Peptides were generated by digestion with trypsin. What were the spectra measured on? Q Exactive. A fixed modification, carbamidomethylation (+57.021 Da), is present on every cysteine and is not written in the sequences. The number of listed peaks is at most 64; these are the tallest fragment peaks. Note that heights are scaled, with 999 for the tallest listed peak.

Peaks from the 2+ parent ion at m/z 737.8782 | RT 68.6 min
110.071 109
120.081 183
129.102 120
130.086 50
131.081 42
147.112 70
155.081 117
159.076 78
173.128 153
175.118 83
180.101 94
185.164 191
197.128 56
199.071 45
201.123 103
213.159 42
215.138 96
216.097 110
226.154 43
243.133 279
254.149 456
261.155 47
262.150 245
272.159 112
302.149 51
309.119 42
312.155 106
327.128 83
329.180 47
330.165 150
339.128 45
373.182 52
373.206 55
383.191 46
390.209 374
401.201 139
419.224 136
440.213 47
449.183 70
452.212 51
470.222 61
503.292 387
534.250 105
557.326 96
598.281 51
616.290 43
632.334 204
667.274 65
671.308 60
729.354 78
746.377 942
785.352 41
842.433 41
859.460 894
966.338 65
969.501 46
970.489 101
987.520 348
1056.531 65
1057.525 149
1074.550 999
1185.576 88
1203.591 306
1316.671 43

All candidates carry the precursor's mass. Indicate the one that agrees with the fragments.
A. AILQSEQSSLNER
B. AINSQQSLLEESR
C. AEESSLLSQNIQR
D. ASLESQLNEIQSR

D, peptide ASLESQLNEIQSR.

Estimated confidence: 0.99
Marked peaks:
y1+ +R: 175.12
y2+ +S: 262.15
y3+ +Q: 390.21
y4+ +I: 503.29
y5+ +E: 632.33
y6+ +N: 746.38
y7+ +L: 859.46
y8+ +Q: 987.52
y9+ +S: 1074.55
y10+ +E: 1203.59
y11+ +L: 1316.67
b2+ +AS: 159.08
b3+ +L: 272.16
b4+ +E: 401.20
b6+ +SQ: 616.29
y3-NH3+: 373.18
y7-NH3+: 842.43
y8-H2O+: 969.50
y8-NH3+: 970.49
y9-H2O+: 1056.53
y9-NH3+: 1057.53
y10-H2O+: 1185.58
b3-H2O+: 254.15
b4-H2O+: 383.19
b5-H2O+: 470.22
b6-H2O+: 598.28
a2+: 131.08
a4+: 373.21
internal SL-CO: 173.13
internal SL: 201.12
internal LE-CO: 215.14
internal SQ: 216.10
internal LE: 243.13
internal SLE-H2O: 312.16
internal SQL: 329.18
internal SLE: 330.17